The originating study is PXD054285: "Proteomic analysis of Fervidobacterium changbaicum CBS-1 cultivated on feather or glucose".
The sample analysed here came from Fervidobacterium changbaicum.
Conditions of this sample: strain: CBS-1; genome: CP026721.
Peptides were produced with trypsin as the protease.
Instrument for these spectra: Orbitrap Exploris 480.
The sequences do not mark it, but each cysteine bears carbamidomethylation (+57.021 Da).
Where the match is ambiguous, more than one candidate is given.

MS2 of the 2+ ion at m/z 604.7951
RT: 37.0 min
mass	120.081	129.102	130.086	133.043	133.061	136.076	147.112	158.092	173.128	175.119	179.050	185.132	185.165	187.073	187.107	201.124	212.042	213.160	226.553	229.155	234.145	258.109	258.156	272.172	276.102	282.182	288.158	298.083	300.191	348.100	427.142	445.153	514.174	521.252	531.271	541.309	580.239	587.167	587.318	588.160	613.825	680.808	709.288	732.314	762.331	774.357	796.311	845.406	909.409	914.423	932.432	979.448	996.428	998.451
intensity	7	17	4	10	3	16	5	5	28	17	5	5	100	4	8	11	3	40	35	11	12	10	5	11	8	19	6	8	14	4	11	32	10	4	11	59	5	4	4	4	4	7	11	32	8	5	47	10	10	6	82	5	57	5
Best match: LVSLSEEEM(+15.99)R
Match probability: 0.99
Formula: C49H85N13O20S | Monoisotopic mass: 1207.5755 Da | Intensity explained: 52% | Backbone bonds with an ion: 6 of 9 | Precursor neutral mass: 1207.576 Da | Cleavage: one end was not made by the enzyme
Peak assignments: y1-NH3 (158.092), y1 (175.119), a2 (185.165), b2 (213.160), y2-CH4SO (258.156), b3-H2O (282.182), int. SLS (288.158), b3 (300.191), y4 (580.239), y5 (709.288), y6-CH4SO (732.314), y6 (796.311), y7-CH4SO (845.406), y8-CH4SO (932.432), y8 (996.428)